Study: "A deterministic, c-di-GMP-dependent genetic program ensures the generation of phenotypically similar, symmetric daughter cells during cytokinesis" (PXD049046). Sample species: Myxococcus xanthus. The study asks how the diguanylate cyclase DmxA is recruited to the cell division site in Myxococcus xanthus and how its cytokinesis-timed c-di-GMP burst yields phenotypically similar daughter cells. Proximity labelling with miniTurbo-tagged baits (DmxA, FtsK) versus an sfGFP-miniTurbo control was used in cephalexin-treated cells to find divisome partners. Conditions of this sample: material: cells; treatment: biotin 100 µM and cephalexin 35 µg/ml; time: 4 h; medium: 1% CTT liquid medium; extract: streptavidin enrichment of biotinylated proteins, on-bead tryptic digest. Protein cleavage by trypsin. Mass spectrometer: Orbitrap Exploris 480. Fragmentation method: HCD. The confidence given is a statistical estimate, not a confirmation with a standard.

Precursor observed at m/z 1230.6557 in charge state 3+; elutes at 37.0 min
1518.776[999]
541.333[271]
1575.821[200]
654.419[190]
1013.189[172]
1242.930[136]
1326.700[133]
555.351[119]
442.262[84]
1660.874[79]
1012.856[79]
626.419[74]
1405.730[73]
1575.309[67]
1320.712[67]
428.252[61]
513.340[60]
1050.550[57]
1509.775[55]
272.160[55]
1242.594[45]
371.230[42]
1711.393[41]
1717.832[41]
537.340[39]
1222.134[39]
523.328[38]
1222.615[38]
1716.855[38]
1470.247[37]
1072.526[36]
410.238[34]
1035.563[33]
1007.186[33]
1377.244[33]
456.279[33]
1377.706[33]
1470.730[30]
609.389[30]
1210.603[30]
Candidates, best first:
1. AVVTGLLPEGTPLTEAQVHEVLDAVDRAPAAAPPER (fairly confident, 90%)
Modifications: none
Molecular formula: C162H265N45O53
Matched intensity: 66%
Backbone bonds with an ion: 9 of 35
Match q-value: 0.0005
Source protein: Insulinase family protein (HNV28_14100, A0A7Y4IHK9)
Organism: Myxococcus xanthus
Stretches of unproven order: A1-T4, G10-T11, P12-D23, A24-D26, R27-R36
Explained peaks:
1035.563,y(10)
1320.712,y(13)
1326.700,y(25)^2
1405.730,y(27)^2
1470.247,y(28)^2
1518.776,y(29)^2
1575.309,y(30)^2
371.230,b(4)
428.252,b(5)
541.333,b(6)
654.419,b(7)
1509.775,y(29)-18^2
410.238,b(5)-18
523.328,b(6)-18
1660.874,b(17)-17
513.340,a(6)
272.160,int. TGL
1575.821,y(30)^2 M+1